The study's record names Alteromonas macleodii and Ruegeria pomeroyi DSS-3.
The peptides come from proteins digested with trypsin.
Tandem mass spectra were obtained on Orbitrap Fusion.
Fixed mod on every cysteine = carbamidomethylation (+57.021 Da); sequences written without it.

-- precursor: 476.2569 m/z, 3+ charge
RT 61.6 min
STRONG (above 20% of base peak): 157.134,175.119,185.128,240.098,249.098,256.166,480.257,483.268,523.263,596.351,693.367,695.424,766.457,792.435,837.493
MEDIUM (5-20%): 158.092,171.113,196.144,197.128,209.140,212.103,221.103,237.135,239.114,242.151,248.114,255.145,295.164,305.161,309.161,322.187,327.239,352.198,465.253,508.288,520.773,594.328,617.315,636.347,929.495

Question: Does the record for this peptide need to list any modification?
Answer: Negative.

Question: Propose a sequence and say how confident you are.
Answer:
- QQIQHVGISNFR (confidence 99%)

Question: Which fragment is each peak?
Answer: 693.367 y6+ | 523.263 y4+ | 792.435 y7+ | 175.119 y1+ | 480.257 b4-H2O+ | 240.098 b2-NH3+ | 309.161 b5-H2O++ | 239.114 b2-H2O+ | 242.151 internal QI | 617.315 b5-H2O+ | 209.140 internal HV-CO | 636.347 y5+ | 465.253 y8++ | 929.495 y8+ | 158.092 y1-NH3+ | 171.113 internal GI | 237.135 internal HV | 352.198 b3-H2O+ | 305.161 y2-NH3+ | 322.187 y2+
Likely also present: IAAVLPNPR, charge 2, m/z 475.79; its peaks: 185.128 b2+ | 256.166 b3+ | 483.268 y4+ | 596.351 y5+ | 695.424 y6+ | 766.457 y7+ | 837.493 y8+